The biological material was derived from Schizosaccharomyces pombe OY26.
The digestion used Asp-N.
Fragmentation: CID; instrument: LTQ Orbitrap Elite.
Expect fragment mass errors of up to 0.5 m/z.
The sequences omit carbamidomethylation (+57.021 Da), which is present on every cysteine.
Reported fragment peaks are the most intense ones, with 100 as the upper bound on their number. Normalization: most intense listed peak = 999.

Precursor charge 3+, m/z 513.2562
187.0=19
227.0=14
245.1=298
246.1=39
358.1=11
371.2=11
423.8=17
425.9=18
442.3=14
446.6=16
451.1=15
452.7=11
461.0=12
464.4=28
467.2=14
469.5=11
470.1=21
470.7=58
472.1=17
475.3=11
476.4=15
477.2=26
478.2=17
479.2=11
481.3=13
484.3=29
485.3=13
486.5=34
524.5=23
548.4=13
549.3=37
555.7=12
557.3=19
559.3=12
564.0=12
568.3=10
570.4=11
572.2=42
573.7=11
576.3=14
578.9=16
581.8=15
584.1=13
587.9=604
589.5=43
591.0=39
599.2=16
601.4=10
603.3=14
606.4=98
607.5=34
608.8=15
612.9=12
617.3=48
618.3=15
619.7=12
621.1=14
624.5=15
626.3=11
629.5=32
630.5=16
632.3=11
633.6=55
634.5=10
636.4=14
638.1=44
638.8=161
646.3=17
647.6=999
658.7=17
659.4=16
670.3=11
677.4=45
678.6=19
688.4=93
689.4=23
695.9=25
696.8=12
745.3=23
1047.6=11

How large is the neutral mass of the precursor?
Using (m/z − 1.00728) × 3, the mass is 1536.747 Da.

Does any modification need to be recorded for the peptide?
No, none to report.

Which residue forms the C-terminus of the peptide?
Glutamate, E.

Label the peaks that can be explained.
245.1 = y2 | 484.3 = y5-H2O | 485.3 = y5-H2O isotope | 591.0 = b11 2+ | 617.3 = b5 | 618.3 = b5 isotope | 638.8 = b12-NH3 2+ or b12-H2O 2+ | 647.6 = b12 2+ | 688.4 = b6 | 689.4 = b6 isotope | 695.9 = b13 2+ | 745.3 = b7

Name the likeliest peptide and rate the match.
  DMKELAGKYGSLPE [99%]

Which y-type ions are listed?
y2.

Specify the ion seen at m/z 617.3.
m/z 617.3 is identified as b5, representing the first 5 residues (DMKEL), charge 1+.

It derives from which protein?
Putative phosphoserine aminotransferase (SPAC1F12.07, Q10349), residues 134 to 147.

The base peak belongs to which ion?
Ion: b12 2+. m/z: 647.6. Corresponds to the first 12 residues (DMKELAGKYGSL), charge 2+.